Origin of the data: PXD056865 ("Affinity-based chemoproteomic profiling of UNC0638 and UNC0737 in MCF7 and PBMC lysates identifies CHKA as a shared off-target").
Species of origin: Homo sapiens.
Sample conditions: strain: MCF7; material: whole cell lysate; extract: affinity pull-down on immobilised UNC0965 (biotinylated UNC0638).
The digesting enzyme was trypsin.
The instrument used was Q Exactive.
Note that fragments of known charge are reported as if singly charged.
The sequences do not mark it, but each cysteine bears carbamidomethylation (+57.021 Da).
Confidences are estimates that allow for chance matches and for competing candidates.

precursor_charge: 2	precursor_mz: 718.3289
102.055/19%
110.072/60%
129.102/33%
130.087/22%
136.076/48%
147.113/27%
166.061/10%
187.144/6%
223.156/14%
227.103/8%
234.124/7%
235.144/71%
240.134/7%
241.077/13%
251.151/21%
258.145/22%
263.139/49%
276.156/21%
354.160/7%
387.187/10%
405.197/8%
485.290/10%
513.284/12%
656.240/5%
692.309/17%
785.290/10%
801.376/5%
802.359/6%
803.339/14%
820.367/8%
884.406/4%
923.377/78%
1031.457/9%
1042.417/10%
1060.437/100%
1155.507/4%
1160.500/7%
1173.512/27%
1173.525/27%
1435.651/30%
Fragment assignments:
147.11 → y1
276.16 → y2
405.20 → y3
387.19 → b3
801.38 → b6
1031.46 → b8
1160.50 → b9
129.10 → y1-18
130.09 → y1-17
258.15 → y2-18
884.41 → b7-18
102.06 → a1
1435.65 → prec
Call: EEKREETEEEK (confident, 99%)
Calculated mass: 1434.6474 Da
Explained intensity: 25%
Backbone bonds with an ion: 5 of 10
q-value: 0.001
Protein match: Homeobox protein Hox-C6 (HOXC6, P09630)
Protein's organism: Homo sapiens
Precursor neutral mass: 1434.643 Da